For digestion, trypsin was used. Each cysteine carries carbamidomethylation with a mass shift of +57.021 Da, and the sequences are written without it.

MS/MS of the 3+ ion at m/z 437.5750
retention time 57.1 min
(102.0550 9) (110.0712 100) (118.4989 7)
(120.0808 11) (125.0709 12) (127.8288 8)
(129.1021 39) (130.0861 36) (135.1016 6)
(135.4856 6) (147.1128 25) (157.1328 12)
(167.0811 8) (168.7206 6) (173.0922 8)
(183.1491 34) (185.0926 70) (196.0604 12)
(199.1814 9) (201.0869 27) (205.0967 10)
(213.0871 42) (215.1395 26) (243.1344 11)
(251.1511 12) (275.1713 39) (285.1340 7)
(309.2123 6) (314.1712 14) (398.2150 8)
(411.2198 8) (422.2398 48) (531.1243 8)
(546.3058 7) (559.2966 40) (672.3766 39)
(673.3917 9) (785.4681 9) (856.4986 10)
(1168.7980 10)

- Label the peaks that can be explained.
  y1 +K (147.1128); y3 +GA (275.1713); y4 +F (422.2398); y5 +H (559.2966); y6 +L (672.3766); y7 +I (785.4681); y8 +A (856.4986); b2 +DP (213.0871); y1-H2O (129.1021); y1-NH3 (130.0861); a2 (185.0926); int. EA-CO (173.0922); int. EA (201.0869); int. FG (205.0967); int. IE-CO (215.1395); int. IE (243.1344); int. LH (251.1511); int. HF (285.1340); int. IEA (314.1712); int. LHF (398.2150); int. PIEA (411.2198); E immonium (102.0550); H immonium (110.0712); F immonium (120.0808)

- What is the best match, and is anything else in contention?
  DPIEAILHFGAK (0.99)

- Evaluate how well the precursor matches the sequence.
  Taking 437.5750 as the calculated m/z, the error equals +0.1 ppm.

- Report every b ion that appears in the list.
  b2.